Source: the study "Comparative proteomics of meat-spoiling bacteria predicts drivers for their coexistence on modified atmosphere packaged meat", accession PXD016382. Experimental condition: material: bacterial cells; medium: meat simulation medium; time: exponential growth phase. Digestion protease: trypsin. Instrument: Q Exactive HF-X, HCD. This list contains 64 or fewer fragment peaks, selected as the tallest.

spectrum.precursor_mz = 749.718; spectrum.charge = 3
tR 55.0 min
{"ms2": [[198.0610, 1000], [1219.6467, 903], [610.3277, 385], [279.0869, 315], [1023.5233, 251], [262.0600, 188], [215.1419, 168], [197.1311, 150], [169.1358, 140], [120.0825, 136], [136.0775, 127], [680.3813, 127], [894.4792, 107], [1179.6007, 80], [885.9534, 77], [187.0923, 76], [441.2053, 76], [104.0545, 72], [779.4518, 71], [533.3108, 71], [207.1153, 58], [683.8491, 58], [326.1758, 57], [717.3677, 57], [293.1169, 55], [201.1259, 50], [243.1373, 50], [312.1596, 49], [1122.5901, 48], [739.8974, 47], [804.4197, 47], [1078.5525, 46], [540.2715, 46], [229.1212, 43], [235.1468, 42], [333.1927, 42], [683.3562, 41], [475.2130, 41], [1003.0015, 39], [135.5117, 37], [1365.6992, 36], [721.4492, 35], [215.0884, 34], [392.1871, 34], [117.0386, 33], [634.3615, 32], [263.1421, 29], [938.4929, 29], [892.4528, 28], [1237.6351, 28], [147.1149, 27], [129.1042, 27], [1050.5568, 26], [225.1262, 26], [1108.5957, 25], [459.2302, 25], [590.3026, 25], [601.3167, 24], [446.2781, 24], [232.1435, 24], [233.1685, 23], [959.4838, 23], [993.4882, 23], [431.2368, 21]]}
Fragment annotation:
* 147.1149 = y1
* 634.3615 = y6
* 1078.5525 = y10
* 1179.6007 = y11
* 590.3026 = y11^2
* 1365.6992 = y13
* 683.3562 = y13^2
* 739.8974 = y14^2
* 804.4197 = y15^2
* 885.9534 = y16^2
* 959.4838 = y17^2
* 1003.0015 = y18^2
* 243.1373 = b2
* 129.1042 = y1-H2O
* 225.1262 = b2-H2O
* 312.1596 = b3-H2O
* 459.2302 = b4-H2O
* 215.1419 = a2
* 120.0825 = immonium F
* 136.0775 = immonium Y
Best candidate: ELSFYELSVTSELDNSTGKK
Certainty: 99%
PTMs: none
Molecular formula: C98H155N23O37
Matched intensity: 18%
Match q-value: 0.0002
Organism: Carnobacterium maltaromaticum
Order taken from the database: E1-L2, S8-V9, S11-D14, N15-K19